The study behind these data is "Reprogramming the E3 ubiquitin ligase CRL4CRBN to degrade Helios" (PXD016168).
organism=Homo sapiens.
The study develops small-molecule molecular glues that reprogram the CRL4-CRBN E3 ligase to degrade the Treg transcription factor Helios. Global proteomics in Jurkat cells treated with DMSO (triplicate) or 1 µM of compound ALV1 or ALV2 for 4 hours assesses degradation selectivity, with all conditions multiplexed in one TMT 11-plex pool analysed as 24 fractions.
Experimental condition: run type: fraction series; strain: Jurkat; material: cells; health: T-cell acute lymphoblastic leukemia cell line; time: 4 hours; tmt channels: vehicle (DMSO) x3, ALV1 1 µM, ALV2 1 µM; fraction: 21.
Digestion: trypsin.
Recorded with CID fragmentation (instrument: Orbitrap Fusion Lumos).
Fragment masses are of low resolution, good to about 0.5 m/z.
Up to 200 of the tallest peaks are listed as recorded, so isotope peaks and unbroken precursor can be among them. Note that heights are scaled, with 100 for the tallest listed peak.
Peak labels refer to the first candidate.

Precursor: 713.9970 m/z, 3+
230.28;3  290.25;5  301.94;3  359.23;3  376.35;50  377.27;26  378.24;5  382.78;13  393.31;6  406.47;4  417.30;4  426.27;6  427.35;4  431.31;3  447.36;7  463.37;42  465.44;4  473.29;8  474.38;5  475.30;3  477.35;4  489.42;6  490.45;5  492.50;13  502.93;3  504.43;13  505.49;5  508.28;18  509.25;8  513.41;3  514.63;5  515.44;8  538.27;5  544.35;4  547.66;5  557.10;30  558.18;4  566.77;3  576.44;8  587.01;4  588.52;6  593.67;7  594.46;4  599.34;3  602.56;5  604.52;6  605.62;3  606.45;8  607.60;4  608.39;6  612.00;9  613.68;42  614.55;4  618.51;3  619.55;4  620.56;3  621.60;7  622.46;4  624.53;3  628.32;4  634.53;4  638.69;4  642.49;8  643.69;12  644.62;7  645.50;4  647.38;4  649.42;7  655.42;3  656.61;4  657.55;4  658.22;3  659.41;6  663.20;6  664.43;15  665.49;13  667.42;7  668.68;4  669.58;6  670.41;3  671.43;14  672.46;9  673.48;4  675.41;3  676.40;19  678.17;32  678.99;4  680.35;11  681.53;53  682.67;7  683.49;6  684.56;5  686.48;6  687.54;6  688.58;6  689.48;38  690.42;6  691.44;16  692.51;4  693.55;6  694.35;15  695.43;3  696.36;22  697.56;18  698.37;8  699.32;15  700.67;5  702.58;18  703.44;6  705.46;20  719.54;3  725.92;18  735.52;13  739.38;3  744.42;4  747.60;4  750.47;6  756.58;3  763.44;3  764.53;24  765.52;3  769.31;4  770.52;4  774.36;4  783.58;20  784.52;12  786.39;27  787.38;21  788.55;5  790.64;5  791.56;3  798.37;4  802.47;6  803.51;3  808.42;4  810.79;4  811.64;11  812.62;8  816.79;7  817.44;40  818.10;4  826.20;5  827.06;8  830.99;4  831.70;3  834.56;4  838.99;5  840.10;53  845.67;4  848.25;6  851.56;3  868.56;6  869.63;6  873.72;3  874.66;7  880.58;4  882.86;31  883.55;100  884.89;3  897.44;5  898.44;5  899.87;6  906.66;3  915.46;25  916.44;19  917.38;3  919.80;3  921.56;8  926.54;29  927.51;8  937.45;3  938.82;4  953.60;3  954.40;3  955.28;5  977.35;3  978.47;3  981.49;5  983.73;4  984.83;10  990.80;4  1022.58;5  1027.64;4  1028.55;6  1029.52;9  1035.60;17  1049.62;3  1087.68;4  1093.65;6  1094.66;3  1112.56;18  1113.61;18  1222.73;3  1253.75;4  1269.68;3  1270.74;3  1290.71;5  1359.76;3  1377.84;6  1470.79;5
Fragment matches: 290.25 [y2 +DR], 377.27 [y3 +S], 508.28 [y4 +M], 671.43 [y5 +Y], 786.39 [y6 +D], 915.46 [y7 +E], 1028.55 [y8 +L], 393.31 [b1 +(tmt)-Y], 664.43 [b4 +VTA], 811.64 [b5 +F], 926.54 [b6 +N(deam)], 1112.56 [b8 +GE], 557.10 [b8++], 613.68 [b9++ +L], 678.17 [b10++ +E], 735.52 [b11++ +D], 882.86 [b13++ +YM], 783.58 [a5], 492.50 [b2 or b7++], 378.24 [y3 isotope], 509.25 [y4 isotope], 927.51 [b6 isotope]
Best match: (tmt)-YVTAFN(deam)GELEDYMSDR (fairly confident)
Mods: a TMT 6/10/11-plex tag on the N-terminus and deamidation on N6 | Elemental formula: C91[13C]4H139N20[15N]O33S | Mass error: +1.0 ppm | Explained intensity: 22% | Backbone bonds with an ion: 11 of 15 | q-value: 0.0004 | Protein's organism: Homo sapiens | Observed mass: 2138.969 Da